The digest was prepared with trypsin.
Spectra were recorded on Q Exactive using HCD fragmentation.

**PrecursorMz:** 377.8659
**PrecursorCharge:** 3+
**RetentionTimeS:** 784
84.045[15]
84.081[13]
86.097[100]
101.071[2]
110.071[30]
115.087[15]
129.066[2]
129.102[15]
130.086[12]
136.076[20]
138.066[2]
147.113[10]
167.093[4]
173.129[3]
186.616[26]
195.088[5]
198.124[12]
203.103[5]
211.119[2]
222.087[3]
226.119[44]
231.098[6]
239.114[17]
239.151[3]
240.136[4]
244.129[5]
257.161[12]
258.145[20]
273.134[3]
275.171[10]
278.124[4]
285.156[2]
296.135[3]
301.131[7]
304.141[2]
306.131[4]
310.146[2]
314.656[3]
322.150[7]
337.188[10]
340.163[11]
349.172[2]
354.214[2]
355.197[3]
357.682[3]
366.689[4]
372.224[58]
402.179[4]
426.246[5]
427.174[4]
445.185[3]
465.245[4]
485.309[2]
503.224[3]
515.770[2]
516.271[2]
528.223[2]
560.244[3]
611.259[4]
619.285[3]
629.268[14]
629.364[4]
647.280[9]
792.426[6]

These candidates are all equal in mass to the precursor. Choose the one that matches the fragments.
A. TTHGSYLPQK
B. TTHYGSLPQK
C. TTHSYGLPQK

Answer: B
Count the b and y ions that match: 11 for A, 14 for B and 11 for C.

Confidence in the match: near certain, 99%
Assigned peaks: 84.045 Q-NH3 immonium, 84.081 K-NH3 immonium, 86.097 L/I immonium, 101.071 Q immonium, 110.071 H immonium, 129.102 y1-H2O, 130.086 y1-NH3, 136.076 Y immonium, 147.113 y1, 186.616 y3(2+), 198.124 PQ-CO internal, 203.103 b2, 211.119 TH-CO internal, 226.119 PQ internal, 239.114 TH internal, 257.161 y2-H2O, 258.145 y2-NH3, 273.134 HY-CO internal, 275.171 y2, 301.131 HY internal, 322.150 b3-H2O, 340.163 b3, 354.214 y3-H2O, 355.197 y3-NH3, 372.224 y3, 402.179 THY internal, 445.185 HYGS internal, 465.245 y8(2+), 485.309 y4, 503.224 b4, 515.770 y9(2+), 516.271 y9(2+) 13C, 560.244 b5, 619.285 a6, 629.268 b6-H2O, 629.364 y6, 647.280 b6, 792.426 y7